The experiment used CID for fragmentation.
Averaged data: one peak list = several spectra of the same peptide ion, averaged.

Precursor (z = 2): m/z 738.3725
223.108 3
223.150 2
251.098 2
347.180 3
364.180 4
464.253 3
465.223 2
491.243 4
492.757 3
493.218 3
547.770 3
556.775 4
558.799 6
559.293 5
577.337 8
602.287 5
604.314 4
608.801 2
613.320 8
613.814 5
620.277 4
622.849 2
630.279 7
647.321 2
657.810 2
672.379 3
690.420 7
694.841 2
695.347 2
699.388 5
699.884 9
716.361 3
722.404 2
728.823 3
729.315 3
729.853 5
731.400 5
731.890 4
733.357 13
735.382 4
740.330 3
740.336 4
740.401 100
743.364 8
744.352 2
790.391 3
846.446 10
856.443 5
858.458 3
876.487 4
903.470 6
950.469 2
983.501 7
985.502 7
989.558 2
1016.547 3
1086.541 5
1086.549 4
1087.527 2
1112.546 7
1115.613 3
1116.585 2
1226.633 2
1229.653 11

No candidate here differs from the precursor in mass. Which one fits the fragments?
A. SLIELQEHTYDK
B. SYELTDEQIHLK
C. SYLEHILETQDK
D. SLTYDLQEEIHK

Answer: C (SYLEHILETQDK).

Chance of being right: 99%
Assigned peaks: 491.24: y4 | 620.28: y5 | 733.36: y6 | 846.45: y7 | 983.50: y8 | 1112.55: y9 | 556.78: y9++ | 613.32: y10++ | 694.84: y11++ | 251.10: b2 | 364.18: b3 | 493.22: b4 | 630.28: b5 | 743.36: b6 | 856.44: b7 | 985.50: b8 | 1086.55: b9 | 602.29: y5-H2O | 547.77: y9-H2O++ | 604.31: y10-H2O++ | 223.11: a2 | 465.22: a4 | 729.85: p-NH3++ | 613.81: y10++ isotope | 695.35: y11++ isotope